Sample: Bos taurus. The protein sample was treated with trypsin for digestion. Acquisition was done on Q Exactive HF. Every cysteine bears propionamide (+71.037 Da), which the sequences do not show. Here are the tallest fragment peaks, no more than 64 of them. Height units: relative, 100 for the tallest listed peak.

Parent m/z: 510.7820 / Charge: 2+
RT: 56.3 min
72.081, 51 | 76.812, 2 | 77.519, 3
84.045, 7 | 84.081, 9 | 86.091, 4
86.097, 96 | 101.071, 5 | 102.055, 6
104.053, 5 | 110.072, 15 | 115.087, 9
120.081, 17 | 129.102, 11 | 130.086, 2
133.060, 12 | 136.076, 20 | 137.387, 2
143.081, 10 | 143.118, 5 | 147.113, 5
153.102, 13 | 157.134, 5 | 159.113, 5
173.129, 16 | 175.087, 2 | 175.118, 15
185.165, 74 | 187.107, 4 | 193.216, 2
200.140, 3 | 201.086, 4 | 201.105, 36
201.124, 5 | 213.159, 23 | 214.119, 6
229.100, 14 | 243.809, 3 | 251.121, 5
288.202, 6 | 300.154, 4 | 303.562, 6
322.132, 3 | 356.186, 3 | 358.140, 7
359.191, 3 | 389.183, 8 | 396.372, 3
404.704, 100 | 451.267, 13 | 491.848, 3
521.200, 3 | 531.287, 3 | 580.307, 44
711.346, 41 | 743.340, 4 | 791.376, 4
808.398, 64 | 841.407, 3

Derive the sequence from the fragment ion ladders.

Precursor at m/z 510.7820 and 2+, hence neutral mass 1019.549 Da.

Take water plus a proton (19.018) as the start and read the y series from the C-terminus:
y1 175.118: +156.100 = R
y2 288.202: +113.084 = L/I
y3 451.267: +163.065 = Y
y4 580.307: +129.040 = E
y5 711.346: +131.039 = M
y6 808.398: +97.052 = P
Last y ion to MH+: 212.16 = a mass that would fit L/I + V

Together the steps give <212.16>PMEYLR, with each open stretch written as its mass. L is written for L/I.

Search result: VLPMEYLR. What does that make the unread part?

- VL: calculated 212.152, observed 212.16
Peptide mass: 1019.547 Da (calculated).

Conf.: confident, 99%
Ion assignments: 175.12 y1, 288.20 y2, 451.27 y3, 580.31 y4, 711.35 y5, 808.40 y6, 404.70 y6^2, 213.16 b2, 791.38 y6-17, 185.17 a2, 201.11 internal PM-28, 229.10 internal PM, 358.14 internal PME, 72.08 imm. V, 84.05 imm. E-18, 86.10 imm. L/I, 102.06 imm. E, 104.05 imm. M, 136.08 imm. Y